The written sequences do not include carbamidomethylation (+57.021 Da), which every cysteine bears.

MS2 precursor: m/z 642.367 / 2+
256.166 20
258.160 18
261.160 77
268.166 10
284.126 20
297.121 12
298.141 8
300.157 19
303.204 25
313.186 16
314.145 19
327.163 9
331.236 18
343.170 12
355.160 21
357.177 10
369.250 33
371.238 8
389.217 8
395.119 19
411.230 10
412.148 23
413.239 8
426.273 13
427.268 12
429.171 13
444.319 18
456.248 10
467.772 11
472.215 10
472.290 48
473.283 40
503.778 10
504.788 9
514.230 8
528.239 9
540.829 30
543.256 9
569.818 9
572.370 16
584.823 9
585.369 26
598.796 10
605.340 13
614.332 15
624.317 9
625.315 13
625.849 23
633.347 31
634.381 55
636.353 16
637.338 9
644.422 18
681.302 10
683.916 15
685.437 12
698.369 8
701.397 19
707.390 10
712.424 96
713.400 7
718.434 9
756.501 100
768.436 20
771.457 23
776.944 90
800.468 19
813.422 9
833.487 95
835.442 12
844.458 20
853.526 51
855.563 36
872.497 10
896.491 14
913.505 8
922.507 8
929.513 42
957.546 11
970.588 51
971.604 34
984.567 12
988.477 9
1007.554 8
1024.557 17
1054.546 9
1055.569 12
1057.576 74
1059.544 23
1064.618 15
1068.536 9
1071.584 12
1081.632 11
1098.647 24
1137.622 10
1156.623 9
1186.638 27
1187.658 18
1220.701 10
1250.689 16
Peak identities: y_3+ 331.236, y_4+ 444.319, y_5+ 572.370, y_7+ 756.501, y_8+ 855.563, y_9+ 970.588, y_10+ 1098.647, b_3+ 314.145, b_4+ 429.171, b_5+ 528.239, b_11+ 1137.622, b_3-NH3+ 297.121, b_4-NH3+ 412.148
Interpretation: ANQDVLAQLIAK, almost certain, 99%
PTMs: none
Elemental formula: C56H98N16O18
Matched intensity: 17%
Cleavages seen: 8 of 11
From protein: Peptidase, M3 (Thimet oligopeptidase) family (MXAN_7104, Q1CWK6)
Position in protein: 230-241
Protein's organism: Myxococcus xanthus
Observed mass: 1282.719 Da
Peptide ends: one end was not made by the enzyme
Residues the ladder does not order: A1-N2, L6-A7, I10-A11

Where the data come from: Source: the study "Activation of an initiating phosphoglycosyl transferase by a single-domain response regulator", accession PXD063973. The sample was obtained from Myxococcus xanthus DK 1622. Recorded for this sample: strain: DK1622 background; material: cells. Peptides were produced with trypsin as the protease. Run on Orbitrap Exploris 480, fragmented with HCD.